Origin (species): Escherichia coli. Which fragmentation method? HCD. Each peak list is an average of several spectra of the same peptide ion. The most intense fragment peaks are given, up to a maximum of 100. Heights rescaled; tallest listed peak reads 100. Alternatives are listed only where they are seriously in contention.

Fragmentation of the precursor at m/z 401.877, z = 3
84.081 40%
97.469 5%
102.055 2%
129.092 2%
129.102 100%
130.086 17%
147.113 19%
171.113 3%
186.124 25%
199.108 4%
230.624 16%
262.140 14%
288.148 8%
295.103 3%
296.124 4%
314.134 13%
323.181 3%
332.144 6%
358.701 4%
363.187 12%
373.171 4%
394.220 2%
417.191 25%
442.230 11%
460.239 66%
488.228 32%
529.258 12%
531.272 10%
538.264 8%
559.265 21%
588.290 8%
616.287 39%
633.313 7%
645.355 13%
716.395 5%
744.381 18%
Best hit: RMEAAGKPTDK, near certain, 99%
PTMs: none
Elemental formula: C49H86N16O17S
Theoretical neutral mass: 1202.6078 Da
Cleavages seen: 9 of 10
Stretches of unproven order: R1-M2
Explained peaks:
84.081: Imm-K-NH3
102.055: Imm-E
129.102: y1-H2O
130.086: y1-NH3
147.113: y1
171.113: internal PT-CO
186.124: internal GK
199.108: internal PT
230.624: y4++
262.140: y2
288.148: b2
296.124: internal PTD-H2O
314.134: internal PTD
323.181: y6++
358.701: y7++
363.187: y3
394.220: y8++
417.191: b3
442.230: y4-H2O
460.239: y4
488.228: b4
529.258: b10++
531.272: a5
559.265: b5
588.290: a6
616.287: b6
645.355: y6
716.395: y7
744.381: b7